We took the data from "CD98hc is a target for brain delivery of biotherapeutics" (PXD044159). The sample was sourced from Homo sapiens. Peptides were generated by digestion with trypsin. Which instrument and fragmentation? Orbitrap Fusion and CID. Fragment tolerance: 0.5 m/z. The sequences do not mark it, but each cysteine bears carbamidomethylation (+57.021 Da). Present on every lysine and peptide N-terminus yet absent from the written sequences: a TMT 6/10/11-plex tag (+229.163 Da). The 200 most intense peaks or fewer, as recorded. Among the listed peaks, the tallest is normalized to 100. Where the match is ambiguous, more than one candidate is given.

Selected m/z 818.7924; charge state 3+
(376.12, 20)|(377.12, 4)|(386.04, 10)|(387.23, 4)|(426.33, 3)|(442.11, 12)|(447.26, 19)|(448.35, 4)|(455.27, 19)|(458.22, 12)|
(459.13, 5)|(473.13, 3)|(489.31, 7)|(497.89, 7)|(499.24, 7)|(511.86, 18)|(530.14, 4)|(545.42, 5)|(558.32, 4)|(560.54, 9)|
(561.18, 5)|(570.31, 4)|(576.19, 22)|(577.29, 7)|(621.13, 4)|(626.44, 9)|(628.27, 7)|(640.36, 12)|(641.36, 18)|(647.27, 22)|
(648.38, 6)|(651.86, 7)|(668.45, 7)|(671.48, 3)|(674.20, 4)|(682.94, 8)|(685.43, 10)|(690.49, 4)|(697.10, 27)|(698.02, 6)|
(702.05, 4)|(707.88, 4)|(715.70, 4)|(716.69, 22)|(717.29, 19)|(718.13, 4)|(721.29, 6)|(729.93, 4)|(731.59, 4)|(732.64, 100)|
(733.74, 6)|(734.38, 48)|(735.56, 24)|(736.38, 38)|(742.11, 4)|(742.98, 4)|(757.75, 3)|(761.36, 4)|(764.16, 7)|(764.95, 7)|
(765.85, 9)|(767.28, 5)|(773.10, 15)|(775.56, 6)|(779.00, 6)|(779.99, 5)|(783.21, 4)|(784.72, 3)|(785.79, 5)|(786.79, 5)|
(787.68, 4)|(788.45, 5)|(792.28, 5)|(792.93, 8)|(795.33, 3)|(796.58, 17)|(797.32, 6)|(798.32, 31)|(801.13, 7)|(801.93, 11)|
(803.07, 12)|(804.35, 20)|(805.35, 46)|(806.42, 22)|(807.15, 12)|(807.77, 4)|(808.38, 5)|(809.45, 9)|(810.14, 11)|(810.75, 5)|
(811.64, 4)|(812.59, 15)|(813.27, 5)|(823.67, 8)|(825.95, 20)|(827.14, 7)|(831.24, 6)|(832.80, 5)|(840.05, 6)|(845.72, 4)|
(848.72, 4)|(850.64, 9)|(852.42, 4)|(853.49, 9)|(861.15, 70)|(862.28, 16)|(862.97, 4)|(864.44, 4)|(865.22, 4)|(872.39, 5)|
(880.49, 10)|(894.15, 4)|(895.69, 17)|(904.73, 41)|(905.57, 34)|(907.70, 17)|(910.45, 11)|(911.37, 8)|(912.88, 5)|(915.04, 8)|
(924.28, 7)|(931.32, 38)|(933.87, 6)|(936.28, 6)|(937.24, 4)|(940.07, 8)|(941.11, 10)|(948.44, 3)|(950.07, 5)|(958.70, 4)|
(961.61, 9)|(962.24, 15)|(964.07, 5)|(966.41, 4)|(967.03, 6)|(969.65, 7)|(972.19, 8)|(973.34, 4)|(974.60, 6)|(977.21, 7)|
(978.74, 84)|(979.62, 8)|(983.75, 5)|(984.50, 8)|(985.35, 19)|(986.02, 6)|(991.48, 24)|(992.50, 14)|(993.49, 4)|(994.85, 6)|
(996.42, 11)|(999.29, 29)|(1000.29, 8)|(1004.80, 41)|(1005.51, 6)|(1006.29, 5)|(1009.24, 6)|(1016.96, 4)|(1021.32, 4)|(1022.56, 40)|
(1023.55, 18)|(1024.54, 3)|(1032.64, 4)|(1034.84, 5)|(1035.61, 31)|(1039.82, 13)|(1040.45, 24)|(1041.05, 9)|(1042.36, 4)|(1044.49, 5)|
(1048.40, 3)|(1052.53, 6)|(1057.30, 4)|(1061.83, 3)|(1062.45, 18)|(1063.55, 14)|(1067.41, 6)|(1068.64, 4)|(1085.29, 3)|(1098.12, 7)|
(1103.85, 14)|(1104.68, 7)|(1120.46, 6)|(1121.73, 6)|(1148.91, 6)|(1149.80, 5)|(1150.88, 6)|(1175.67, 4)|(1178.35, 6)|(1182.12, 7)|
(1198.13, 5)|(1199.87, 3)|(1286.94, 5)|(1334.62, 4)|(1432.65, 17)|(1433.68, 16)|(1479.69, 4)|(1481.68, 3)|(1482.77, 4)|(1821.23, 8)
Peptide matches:
1. LAVTTHGLPCLAWASAQ(deam)AK, probability 99%
Precursor mass error: +1.9 ppm; Explained intensity: 39%; Bond coverage: 13 of 18; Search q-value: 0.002; From protein: Prothrombin (F2, P00734); Species: Homo sapiens; Order taken from the database: L1-H6
Annotated peaks: 376.12 -> y1 | 377.12 -> y1 isotope | 447.26 -> y2 | 448.35 -> y2 isotope | 455.27 -> b7(2+) | 511.86 -> b8(2+) | 560.54 -> b9(2+) | 576.19 -> y3 | 577.29 -> y3 isotope | 640.36 -> b10(2+) | 647.27 -> y4 | 648.38 -> y4 isotope | 697.10 -> b11(2+) | 716.69 -> y11(2+) | 732.64 -> b12(2+) | 734.38 -> y5 | 735.56 -> y5 isotope | 792.93 -> y13-H2O(2+) | 801.93 -> y13(2+) | 805.35 -> y6 | 806.42 -> y6 isotope | 825.95 -> b13(2+) | 852.42 -> b6 | 861.15 -> b14(2+) | 904.73 -> b15(2+) | 991.48 -> y7 | 992.50 -> y7 isotope | 1004.80 -> b17(2+) | 1022.56 -> b8 | 1023.55 -> b8 isotope | 1040.45 -> b18(2+) | 1044.49 -> y8-H2O | 1062.45 -> y8 | 1063.55 -> y8 isotope | 1432.65 -> y11 | 1433.68 -> y11 isotope